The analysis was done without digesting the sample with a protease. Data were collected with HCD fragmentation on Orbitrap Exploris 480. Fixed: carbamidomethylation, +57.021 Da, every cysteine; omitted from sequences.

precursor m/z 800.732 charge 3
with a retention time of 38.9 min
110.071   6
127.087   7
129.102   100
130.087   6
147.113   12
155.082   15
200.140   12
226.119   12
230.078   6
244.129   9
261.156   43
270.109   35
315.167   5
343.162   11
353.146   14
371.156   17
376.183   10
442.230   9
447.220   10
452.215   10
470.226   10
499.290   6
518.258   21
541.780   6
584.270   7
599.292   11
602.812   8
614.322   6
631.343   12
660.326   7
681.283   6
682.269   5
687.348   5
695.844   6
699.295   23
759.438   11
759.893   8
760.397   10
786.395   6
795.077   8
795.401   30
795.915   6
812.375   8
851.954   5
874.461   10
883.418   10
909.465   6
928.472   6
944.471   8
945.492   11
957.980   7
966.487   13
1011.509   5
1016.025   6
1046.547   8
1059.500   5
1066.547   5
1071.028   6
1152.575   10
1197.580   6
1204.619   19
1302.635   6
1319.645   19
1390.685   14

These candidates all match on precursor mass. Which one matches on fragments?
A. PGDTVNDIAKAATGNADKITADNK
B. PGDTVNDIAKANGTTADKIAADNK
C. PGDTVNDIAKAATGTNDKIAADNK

Option B. Totals of matched b and y ions: 14 for A, 21 for B and 18 for C.

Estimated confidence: good
Labelled peaks:
y1-H2O	129.102
y2	261.156
b3	270.109
b7	699.295
y5	518.258
y12	1204.619
b4	371.156
b2	155.082
b4-H2O	353.146
internal AK	200.140
y6	631.343
y1	147.113
a4	343.162
y7	759.438
y4	447.220
b9	883.418
b5	470.226
y8	874.461
y3	376.183
b5-H2O	452.215
y2-NH3	244.129
a5	442.230
y12(2+)	602.812
y10	1046.547
b8	812.375
b6	584.270
a2	127.087
y1-NH3	130.087
b7-H2O	681.283
y9-NH3	928.472
internal ND	230.078
b11(2+)	541.780
internal TVN	315.167
b7-NH3	682.269
b10	1011.509